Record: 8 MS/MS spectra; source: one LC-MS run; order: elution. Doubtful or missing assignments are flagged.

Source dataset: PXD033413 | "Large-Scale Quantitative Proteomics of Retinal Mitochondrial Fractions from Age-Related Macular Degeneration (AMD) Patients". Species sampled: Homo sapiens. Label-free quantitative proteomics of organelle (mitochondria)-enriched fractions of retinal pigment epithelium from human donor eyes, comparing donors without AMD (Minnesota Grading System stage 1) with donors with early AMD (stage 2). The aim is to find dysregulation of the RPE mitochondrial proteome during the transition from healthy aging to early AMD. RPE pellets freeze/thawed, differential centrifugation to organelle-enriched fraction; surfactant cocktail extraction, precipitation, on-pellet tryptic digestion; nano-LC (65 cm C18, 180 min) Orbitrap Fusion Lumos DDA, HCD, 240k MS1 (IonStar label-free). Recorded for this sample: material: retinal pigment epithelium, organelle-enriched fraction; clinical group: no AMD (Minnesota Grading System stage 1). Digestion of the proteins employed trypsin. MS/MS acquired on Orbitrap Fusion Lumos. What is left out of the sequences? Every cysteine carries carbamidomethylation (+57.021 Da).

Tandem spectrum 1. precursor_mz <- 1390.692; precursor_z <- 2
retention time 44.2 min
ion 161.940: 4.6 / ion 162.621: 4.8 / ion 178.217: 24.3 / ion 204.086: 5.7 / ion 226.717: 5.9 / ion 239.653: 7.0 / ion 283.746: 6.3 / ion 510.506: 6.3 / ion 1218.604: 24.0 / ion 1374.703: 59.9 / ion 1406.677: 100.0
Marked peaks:
| m/z | ion |
|---|---|
| 1374.70 | b12 |
| 1406.68 | y11 |
Proposed sequence: AEVSRIESLEFLDEMELLEQLMR, tentative

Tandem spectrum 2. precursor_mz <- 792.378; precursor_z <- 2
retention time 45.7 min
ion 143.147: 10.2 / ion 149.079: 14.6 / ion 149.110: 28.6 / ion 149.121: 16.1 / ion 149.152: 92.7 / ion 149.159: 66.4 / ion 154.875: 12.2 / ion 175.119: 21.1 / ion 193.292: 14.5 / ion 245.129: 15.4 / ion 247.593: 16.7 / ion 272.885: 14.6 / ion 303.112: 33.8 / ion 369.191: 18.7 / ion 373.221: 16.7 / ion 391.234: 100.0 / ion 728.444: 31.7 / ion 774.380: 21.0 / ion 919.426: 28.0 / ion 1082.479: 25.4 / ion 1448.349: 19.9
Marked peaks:
| m/z | ion |
|---|---|
| 175.12 | y1 |
| 373.22 | b3 |
| 919.43 | y8 |
| 1082.48 | y9 |
Proposed sequence: KLMEYPAEENGFR, fairly confident
Elemental formula: C70H106N18O22S; Theoretical neutral mass: 1582.7450 Da; Cleavages seen: 4 of 12; Source protein: Autophagy protein 5 (ATG5, Q9H1Y0); Order taken from the database: K1-M3, P6-F12

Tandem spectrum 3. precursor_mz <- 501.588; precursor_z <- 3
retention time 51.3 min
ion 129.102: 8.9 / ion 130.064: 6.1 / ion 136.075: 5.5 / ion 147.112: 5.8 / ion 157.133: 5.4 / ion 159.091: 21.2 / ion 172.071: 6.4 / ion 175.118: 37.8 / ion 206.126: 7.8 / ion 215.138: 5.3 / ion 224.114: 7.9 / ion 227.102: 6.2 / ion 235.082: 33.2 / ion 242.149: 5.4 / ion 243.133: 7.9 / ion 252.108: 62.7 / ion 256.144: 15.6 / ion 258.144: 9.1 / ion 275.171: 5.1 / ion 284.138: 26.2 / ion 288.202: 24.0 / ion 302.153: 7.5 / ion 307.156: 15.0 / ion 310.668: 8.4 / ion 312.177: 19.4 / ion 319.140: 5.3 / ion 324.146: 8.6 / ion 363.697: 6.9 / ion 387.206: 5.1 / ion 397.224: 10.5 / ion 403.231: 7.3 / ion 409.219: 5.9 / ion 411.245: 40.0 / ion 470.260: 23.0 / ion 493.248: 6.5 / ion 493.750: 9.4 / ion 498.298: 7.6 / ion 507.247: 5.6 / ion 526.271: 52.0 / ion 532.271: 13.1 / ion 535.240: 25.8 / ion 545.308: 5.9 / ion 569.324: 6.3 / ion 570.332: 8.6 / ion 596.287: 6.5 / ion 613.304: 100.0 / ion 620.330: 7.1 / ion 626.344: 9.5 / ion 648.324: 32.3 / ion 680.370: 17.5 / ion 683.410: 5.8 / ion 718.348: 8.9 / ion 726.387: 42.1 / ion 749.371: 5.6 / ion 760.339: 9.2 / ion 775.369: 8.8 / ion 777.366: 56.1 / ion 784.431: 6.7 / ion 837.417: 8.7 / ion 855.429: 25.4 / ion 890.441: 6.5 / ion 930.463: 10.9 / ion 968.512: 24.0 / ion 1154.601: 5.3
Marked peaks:
| m/z | ion |
|---|---|
| 159.09 | immonium W |
| 175.12 | y1 |
| 206.13 | y3++ |
| 215.14 | internal-LE-CO |
| 224.11 | a2 |
| 235.08 | b2-NH3 |
| 243.13 | internal-LE |
| 252.11 | b2 |
| 256.14 | internal-PW-CO |
| 284.14 | internal-PW |
| 307.16 | y5++ |
| 312.18 | y2 |
| 363.70 | y6++ |
| 397.22 | internal-PWL |
| 411.25 | y3 |
| 507.25 | a4 |
| 526.27 | y4 |
| 535.24 | b4 |
| 596.29 | b10++ |
| 613.30 | y5 |
| 620.33 | a5 |
| 648.32 | b5 |
| 726.39 | y6 |
| 749.37 | a6 |
| 760.34 | b6-NH3 |
| 777.37 | b6 |
| 837.42 | y7-H2O |
| 855.43 | y7 |
| 890.44 | b7 |
| 968.51 | y8 |
| 1154.60 | y9 |
Proposed sequence: NHPWLELSDVHR, confident
Elemental formula: C67H99N21O19; Theoretical neutral mass: 1501.7426 Da; Cleavages seen: 10 of 11; Source protein: Polymerase delta-interacting protein 2 (POLDIP2, Q9Y2S7); Order taken from the database: N1-H2

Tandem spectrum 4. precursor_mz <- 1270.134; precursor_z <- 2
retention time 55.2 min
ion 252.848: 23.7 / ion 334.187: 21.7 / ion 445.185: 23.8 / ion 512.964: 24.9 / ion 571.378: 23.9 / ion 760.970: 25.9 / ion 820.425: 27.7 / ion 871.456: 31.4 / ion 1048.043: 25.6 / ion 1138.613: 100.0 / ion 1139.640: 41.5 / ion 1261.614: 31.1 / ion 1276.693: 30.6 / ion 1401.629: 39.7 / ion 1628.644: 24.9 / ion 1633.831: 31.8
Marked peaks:
| m/z | ion |
|---|---|
| 445.19 | b4 |
| 871.46 | y8 |
| 1048.04 | y19++ |
| 1138.61 | y11 |
| 1261.61 | parent-NH3++ |
| 1401.63 | b12 |
| 1633.83 | y15 |
Proposed sequence: AMNQPLNHMNLHPAVSSTPVPQR, tentative

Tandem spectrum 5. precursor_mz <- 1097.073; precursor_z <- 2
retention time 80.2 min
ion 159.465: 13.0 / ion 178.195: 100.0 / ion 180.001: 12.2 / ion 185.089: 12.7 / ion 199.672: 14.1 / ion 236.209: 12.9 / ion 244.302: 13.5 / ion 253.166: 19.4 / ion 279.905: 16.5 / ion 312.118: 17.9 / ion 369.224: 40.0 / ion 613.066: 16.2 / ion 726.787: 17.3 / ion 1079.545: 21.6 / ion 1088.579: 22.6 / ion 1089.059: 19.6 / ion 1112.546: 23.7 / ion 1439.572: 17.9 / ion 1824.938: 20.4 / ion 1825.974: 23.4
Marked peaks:
| m/z | ion |
|---|---|
| 253.17 | b2-NH3 |
| 369.22 | y3 |
| 1088.58 | parent-NH3++ |
| 1112.55 | y9 |
| 1824.94 | b16 |
Proposed sequence: IRPLNSEGTLNLLNCEPPR, tentative

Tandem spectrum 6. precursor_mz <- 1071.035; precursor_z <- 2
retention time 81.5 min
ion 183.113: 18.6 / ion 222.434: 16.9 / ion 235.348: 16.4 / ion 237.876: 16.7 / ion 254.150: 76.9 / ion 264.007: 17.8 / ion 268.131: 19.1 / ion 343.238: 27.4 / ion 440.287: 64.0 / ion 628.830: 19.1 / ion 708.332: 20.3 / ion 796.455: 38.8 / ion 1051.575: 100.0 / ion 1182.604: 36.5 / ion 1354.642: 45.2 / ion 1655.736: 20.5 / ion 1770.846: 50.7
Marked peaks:
| m/z | ion |
|---|---|
| 183.11 | b2-H2O |
| 254.15 | b3-H2O |
| 343.24 | y3 |
| 440.29 | y4 |
| 796.46 | y8 |
| 1051.58 | y11 |
| 1182.60 | y12 |
| 1354.64 | y14 |
| 1770.85 | y18 |
Proposed sequence: LSAVPTSMGDMPSAPATSPPVK, fairly confident
Elemental formula: C92H153N23O31S2; Theoretical neutral mass: 2140.0544 Da; Cleavages seen: 7 of 21; Source protein: Katanin-interacting protein (KATNIP, O60303); Order taken from the database: L1-V4, P5-M8, G9-D10, P12-A14, P15-S18, P20-K22

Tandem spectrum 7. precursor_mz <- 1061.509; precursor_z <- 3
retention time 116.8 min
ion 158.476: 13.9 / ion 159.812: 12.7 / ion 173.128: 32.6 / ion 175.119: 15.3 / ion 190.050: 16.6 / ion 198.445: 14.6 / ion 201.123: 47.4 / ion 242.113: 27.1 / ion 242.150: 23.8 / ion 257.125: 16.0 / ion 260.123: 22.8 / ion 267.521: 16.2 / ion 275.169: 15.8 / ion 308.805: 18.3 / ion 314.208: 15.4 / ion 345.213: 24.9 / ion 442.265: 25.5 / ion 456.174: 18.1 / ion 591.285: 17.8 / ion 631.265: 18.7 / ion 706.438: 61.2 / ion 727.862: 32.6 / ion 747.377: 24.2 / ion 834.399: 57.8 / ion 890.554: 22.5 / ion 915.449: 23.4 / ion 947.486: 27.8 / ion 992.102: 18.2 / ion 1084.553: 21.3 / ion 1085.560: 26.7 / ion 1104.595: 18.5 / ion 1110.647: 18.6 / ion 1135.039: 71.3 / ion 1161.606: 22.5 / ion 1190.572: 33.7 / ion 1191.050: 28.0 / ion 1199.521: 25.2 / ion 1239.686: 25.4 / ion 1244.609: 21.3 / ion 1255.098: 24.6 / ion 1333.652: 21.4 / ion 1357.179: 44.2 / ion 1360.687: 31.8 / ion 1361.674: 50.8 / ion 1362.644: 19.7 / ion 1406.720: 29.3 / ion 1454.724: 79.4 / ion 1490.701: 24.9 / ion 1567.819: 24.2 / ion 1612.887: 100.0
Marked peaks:
| m/z | ion |
|---|---|
| 173.13 | a2 |
| 175.12 | y1 |
| 201.12 | b2 |
| 314.21 | b3 |
| 442.27 | b4 |
| 591.29 | y6 |
| 727.86 | y14++ |
| 747.38 | y8 |
| 834.40 | y9 |
| 947.49 | y10 |
| 1084.55 | y11 |
| 1085.56 | y11 iso1 |
| 1135.04 | y21++ |
| 1190.57 | y22-NH3++ |
| 1454.72 | y14 |
| 1567.82 | y15 |
Proposed sequence: SLLQSEQQPSWTDDLPLCHLSGVGSASNR, fairly confident
Elemental formula: C134H212N40O48S; Theoretical neutral mass: 3181.5098 Da; Cleavages seen: 12 of 28; Source protein: TGF-beta-activated kinase 1 and MAP3K7-binding protein 1 (TAB1, Q15750); Order taken from the database: S1-L2, S5-Q8, P9-D14, P16-C18, G22-V23, G24-N28

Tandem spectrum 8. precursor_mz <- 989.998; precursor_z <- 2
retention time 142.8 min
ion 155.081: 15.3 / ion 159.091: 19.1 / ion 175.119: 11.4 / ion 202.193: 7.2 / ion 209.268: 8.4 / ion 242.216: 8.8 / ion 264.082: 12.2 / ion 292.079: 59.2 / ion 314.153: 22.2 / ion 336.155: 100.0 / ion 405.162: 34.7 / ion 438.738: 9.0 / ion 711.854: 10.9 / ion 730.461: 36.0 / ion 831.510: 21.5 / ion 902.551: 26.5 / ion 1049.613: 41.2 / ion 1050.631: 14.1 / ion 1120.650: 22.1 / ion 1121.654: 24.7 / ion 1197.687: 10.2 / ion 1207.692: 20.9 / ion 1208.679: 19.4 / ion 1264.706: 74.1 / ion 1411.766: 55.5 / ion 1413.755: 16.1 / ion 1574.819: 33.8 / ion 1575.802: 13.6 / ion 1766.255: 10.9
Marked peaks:
| m/z | ion |
|---|---|
| 175.12 | y1 |
| 264.08 | a2 |
| 292.08 | b2 |
| 405.16 | b3 |
| 730.46 | y6 |
| 831.51 | y7 |
| 902.55 | y8 |
| 1049.61 | y9 |
| 1120.65 | y10 |
| 1121.65 | y10 iso1 |
| 1207.69 | y11 |
| 1264.71 | y12 |
| 1411.77 | y13 |
| 1574.82 | y14 |
Proposed sequence: MCLYFGSAFATPFLVVR, confident
Elemental formula: C94H139N21O22S2; Theoretical neutral mass: 1977.9845 Da; Cleavages seen: 11 of 16; Source protein: Cytochrome c oxidase subunit 7C, mitochondrial (COX7C, P15954); Order taken from the database: M1-C2, P12-V16